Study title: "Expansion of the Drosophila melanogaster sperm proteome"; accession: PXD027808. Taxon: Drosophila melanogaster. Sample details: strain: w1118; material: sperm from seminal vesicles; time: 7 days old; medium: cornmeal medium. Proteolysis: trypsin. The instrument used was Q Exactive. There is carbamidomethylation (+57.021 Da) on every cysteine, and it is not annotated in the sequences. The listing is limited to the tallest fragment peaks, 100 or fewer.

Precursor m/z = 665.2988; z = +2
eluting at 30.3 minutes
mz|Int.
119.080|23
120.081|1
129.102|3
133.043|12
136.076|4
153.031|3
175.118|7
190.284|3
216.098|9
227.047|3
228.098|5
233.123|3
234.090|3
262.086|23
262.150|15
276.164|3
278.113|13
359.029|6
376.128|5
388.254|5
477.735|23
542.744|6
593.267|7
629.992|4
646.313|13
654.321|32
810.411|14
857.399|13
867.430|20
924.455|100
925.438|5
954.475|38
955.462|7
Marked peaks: y1 +R at 175.118, y2 +S at 262.150, y6 at 646.313, y9 2+ +PPN at 477.735, b2 +TN at 216.098, b3 +C at 376.128, imm C(cam) at 133.043
Sequence: TNCPPNPATDSR (99%)
Modifications: only the fixed ones | Chemical formula: C52H84N18O21S | Calculated monoisotopic mass: 1328.5779 Da | Precursor error: +3.9 ppm | Intensity explained: 20% | Cleavages seen: 5 of 11